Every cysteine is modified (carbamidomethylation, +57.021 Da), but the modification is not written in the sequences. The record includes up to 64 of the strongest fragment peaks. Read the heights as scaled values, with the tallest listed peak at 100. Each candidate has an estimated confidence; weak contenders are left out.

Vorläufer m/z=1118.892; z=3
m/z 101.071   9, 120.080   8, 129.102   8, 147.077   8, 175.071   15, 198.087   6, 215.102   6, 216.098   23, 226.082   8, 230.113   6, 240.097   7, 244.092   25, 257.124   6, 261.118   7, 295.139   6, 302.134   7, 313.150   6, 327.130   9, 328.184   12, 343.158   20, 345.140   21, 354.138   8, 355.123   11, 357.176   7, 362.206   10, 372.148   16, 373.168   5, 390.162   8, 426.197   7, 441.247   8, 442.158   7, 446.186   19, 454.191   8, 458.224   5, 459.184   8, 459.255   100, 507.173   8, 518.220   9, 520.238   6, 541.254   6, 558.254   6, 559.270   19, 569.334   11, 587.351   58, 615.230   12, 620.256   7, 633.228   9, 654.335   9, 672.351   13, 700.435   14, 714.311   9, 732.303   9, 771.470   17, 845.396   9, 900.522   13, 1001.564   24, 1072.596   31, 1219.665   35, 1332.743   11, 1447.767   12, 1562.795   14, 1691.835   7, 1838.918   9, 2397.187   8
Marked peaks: y4 at 459.255; y5 at 587.351; y11 at 1219.665; y10 at 1072.596; b3-H2O at 244.092; y9 at 1001.564; int. SQ at 216.098; int. TQD at 345.140; int. TTQD at 446.186; y7 at 771.470; b4-H2O at 372.148; b2 at 175.071; y14 at 1562.795; y6 at 700.435; y8 at 900.522; int. DVI at 328.184; y13 at 1447.767; b6-H2O at 615.230; y5-H2O at 569.334; y12 at 1332.743; y3 at 362.206; y16 at 1838.918; b7 at 732.303; b5 at 518.220; b8 at 845.396; immonium Q at 101.071; int. TQD-H2O at 327.130; b7-H2O at 714.311; a2 at 147.077; y4-H2O at 441.247; y21 at 2397.187; int. SQQD at 459.184; y1-H2O at 129.102; b4 at 390.162; int. FEDD at 507.173; immonium F at 120.080; int. QDI at 357.176; y15 at 1691.835; int. ATE at 302.134; int. PSQ-H2O at 295.139; int. PSQ at 313.150; int. SQ-H2O at 198.087; int. QQ at 257.124; int. DV at 215.102; int. TQ at 230.113; int. TQDI at 458.224
Call: SSSQQDVILTTQDIFEDDIFATEAIKPSQK, 0.99
Modified residues: none
Elemental formula: C146H232N36O54
Intensity explained: 81%
Measured neutral mass: 3353.654 Da
Stretches of unproven order: S3-Q4, D6-V7, T10-I14, S28-K30

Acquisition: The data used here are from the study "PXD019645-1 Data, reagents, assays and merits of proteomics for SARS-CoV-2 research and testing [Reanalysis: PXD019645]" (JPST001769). Protein cleavage by trypsin. Spectra from Orbitrap Fusion Lumos.